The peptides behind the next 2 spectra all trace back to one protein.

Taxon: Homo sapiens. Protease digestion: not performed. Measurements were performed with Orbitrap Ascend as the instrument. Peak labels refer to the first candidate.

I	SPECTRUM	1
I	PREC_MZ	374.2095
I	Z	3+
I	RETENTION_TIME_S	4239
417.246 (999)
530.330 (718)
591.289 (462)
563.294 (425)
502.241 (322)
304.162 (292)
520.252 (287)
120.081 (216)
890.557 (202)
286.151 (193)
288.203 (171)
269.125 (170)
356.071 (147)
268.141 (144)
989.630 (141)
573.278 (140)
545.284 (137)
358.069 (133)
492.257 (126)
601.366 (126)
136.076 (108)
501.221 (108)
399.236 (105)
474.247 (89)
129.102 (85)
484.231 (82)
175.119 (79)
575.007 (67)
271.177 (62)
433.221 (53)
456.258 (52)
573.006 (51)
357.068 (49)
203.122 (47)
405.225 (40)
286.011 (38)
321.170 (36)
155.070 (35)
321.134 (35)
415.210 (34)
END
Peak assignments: 417.246 -> y3 | 530.330 -> y4 | 591.289 -> b5 | 563.294 -> a5 | 502.241 -> b4-H2O | 520.252 -> b4 | 120.081 -> imm(F) | 286.151 -> b2 | 288.203 -> y2 | 269.125 -> b2-NH3 | 268.141 -> b2-H2O | 573.278 -> b5-H2O | 492.257 -> a4 | 601.366 -> y5 | 399.236 -> y3-H2O | 271.177 -> y2-NH3 | 433.221 -> b3 | 405.225 -> a3 | 415.210 -> b3-H2O
Best match: ERFSALERL
Posterior probability: 0.99

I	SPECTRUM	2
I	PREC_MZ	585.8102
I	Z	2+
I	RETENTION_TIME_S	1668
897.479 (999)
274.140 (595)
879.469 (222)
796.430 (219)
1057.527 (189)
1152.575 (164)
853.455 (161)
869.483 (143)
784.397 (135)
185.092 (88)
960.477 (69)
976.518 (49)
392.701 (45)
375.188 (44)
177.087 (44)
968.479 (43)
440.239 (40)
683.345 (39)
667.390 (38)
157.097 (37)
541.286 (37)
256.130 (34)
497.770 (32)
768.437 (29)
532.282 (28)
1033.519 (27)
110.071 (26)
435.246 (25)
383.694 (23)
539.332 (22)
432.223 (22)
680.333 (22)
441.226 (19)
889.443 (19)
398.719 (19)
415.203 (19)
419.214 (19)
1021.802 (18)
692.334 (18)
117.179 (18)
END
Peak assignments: 897.479 -> b8 | 274.140 -> y3 | 879.469 -> b8-H2O | 796.430 -> b7 | 1057.527 -> y10 | 869.483 -> a8 | 185.092 -> int. PS | 960.477 -> y9 | 976.518 -> b9-H2O | 375.188 -> y4 | 177.087 -> y2 | 440.239 -> b8-H2O^2 | 683.345 -> int. PARTQE | 667.390 -> b6 | 157.097 -> int. PS-CO | 541.286 -> b10^2 | 256.130 -> y3-H2O | 497.770 -> b9^2 | 768.437 -> a7 | 532.282 -> b10-H2O^2 | 539.332 -> b5 | 889.443 -> y8 | 398.719 -> b7^2
Best match: LPARTQETPSA
Posterior probability: 0.99

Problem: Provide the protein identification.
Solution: Spectrin beta chain, non-erythrocytic 1 (SPTBN1, Q01082).